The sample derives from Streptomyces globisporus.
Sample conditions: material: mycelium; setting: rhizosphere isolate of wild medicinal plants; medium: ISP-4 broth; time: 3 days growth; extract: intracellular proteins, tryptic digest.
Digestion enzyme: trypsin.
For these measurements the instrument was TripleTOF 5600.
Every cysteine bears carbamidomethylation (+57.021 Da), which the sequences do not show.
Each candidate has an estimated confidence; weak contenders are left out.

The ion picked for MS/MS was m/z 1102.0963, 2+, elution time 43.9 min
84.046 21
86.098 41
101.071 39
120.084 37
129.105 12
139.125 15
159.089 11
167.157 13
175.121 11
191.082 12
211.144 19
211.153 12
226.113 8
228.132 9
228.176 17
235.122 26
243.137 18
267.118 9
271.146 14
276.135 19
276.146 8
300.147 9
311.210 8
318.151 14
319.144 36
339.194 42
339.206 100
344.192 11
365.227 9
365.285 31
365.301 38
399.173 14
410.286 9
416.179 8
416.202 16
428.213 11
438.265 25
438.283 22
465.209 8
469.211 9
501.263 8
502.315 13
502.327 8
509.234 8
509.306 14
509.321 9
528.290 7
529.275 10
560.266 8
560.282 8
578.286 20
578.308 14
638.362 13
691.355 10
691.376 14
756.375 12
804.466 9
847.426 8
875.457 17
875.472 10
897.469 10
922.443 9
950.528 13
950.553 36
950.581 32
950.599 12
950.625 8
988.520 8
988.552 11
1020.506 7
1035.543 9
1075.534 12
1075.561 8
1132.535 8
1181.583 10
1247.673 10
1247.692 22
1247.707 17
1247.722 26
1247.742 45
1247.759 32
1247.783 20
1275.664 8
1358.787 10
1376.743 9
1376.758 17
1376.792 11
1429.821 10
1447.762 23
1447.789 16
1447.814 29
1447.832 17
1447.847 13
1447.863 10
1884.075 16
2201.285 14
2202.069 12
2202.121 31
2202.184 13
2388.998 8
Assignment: (carb)-FQPIQVAEPSLPHTIEILK
Posterior probability: 0.40
Runners-up: none of these [0.60]
Matched peaks: immonium E-H2O at 84.046 | immonium L/I at 86.098 | immonium Q at 101.071 | b1 at 191.082 | b2 at 319.144 | b3-NH3 at 399.173 | y4 at 502.327 | b4 at 529.275 | y8 at 950.553 | b9-H2O at 1035.543 | y11 at 1247.742 | y12-H2O at 1358.787 | y12 at 1376.792 | y13-H2O at 1429.821 | y13 at 1447.814